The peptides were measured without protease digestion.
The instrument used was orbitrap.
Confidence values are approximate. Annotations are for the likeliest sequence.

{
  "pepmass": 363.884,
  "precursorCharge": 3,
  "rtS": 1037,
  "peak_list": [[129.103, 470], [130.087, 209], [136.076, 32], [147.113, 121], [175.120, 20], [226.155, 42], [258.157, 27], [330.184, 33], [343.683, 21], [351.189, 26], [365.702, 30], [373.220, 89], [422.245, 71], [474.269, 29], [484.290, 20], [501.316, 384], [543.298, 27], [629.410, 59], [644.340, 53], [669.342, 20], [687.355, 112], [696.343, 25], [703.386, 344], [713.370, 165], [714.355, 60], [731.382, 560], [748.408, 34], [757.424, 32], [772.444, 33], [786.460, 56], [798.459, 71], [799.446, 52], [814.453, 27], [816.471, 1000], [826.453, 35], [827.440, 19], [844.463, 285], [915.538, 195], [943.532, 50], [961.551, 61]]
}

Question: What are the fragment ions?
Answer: 129.10 = y1-H2O, 130.09 = y1-NH3, 147.11 = y1, 258.16 = b2, 330.18 = y6-NH3^2, 543.30 = b4, 644.34 = b5, 703.39 = a6, 713.37 = b6-H2O, 714.36 = b6-NH3, 731.38 = b6, 816.47 = a7, 826.45 = b7-H2O, 827.44 = b7-NH3, 844.46 = b7, 915.54 = y8-H2O, 943.53 = b8

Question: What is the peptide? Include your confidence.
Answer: RTRETSIVK
Estimated probability: 99%